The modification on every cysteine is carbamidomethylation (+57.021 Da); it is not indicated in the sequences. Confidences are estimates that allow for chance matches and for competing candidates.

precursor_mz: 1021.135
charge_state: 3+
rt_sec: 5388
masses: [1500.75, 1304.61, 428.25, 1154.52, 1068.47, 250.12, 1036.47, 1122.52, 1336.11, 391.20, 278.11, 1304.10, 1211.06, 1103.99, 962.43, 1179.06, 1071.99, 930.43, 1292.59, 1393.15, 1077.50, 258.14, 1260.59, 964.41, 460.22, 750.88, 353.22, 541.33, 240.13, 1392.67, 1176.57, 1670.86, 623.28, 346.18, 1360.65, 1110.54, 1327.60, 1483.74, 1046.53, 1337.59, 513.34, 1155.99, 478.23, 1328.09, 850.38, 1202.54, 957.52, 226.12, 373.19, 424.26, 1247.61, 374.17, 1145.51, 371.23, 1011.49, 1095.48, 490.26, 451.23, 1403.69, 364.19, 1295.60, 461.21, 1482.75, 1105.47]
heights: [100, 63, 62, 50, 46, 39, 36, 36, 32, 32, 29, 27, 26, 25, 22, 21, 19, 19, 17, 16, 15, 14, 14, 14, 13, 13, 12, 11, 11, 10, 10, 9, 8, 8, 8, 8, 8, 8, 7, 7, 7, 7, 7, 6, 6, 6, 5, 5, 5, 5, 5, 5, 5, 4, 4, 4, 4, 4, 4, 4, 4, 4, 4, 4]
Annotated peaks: 226.12 [y3^2] | 250.12 [a2] | 278.11 [b2] | 346.18 [int YLS-H2O] | 364.19 [int YLS] | 373.19 [b3-H2O] | 374.17 [b3-NH3] | 391.20 [b3] | 451.23 [y3] | 460.22 [b4-H2O] | 461.21 [b4-NH3] | 478.23 [b4] | 623.28 [b5-H2O] | 930.43 [y15-CH4SO^2] | 962.43 [y15^2] | 1036.47 [y17-CH4SO^2] | 1046.53 [y8-CH4SO] | 1068.47 [y17^2] | 1071.99 [y18-CH4SO^2] | 1095.48 [y18-NH3^2] | 1103.99 [y18^2] | 1110.54 [y8] | 1122.52 [y19-CH4SO^2] | 1145.51 [y19-H2O^2] | 1154.52 [y19^2] | 1179.06 [y20-CH4SO^2] | 1202.54 [y20-NH3^2] | 1211.06 [y20^2] | 1260.59 [y21-CH4SO^2] | 1292.59 [y21^2] | 1304.10 [y22-CH4SO^2] | 1304.61 [y22-CH4SO^2 iso1] | 1327.60 [y22-NH3^2] | 1336.11 [y22^2]
Ranked matches: {"NYLSYLTAPDYSAFETDIM[Oxidation]RNEFER": "fairly high, 90%"}
Modified residues: oxidation on M19; Molecular formula: C136H197N33O46S; Share of listed intensity explained: 63%; Bond coverage: 10 of 24; Protein: Pre-mRNA-splicing factor SPF27 (BCAS2, O75934); Taxon: Homo sapiens; Neutral mass: 3060.383 Da; Order not shown by the fragments: N1-Y2, P9-D10, Y11-D17, I18-E22, F23-R25

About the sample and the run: The sample under study is from Homo sapiens. The protease here was trypsin. Tandem mass spectra were obtained on Q Exactive HF by means of HCD fragmentation.